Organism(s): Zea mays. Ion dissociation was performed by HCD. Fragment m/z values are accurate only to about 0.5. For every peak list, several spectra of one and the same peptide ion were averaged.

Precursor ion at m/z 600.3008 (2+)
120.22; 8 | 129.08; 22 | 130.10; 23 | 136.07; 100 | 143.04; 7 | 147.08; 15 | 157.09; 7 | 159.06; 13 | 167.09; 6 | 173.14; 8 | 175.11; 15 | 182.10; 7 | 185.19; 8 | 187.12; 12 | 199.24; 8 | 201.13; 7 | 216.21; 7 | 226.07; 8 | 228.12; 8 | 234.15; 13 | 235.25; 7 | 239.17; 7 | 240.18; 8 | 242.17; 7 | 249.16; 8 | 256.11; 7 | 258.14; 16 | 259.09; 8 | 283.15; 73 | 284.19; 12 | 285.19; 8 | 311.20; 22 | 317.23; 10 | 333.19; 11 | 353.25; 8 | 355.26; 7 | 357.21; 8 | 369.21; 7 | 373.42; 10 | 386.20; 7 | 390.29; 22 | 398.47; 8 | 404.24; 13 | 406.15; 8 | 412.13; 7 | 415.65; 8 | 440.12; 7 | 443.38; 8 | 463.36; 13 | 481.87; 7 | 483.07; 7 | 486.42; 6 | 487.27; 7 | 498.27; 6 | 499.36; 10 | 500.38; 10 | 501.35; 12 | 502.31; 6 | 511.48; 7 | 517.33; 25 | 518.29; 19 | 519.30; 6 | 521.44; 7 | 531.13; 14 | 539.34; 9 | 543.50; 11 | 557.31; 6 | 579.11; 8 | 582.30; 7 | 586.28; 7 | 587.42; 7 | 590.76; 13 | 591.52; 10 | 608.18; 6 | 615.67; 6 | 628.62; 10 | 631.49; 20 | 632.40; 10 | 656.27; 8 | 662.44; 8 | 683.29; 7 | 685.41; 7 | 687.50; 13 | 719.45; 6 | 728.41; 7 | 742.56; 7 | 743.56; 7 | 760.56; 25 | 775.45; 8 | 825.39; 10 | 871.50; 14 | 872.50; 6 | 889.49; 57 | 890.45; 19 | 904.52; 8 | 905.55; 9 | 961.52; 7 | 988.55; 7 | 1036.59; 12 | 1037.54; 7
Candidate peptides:
* YFEEIQGVSK, probability 0.99
Formula: C55H82N12O18; Bond coverage: 9 of 9
Fragment annotation: a2 (283.15) | y8 (889.49) | y7 (760.56) | y1-NH3 (130.10) | b2 (311.20) | y4 (390.29) | y1-H2O (129.08) | y6 (631.49) | y5 (518.29) | y8 13C (890.45) | y1 (147.08) | y8-H2O (871.50) | y2 (234.15) | y9 (1036.59) | y5-NH3 (501.35) | y3 (333.19) | y6 13C (632.40) | imm. F (120.22) | y9 13C (1037.54) | y2-H2O (216.21) | y5 13C (519.30)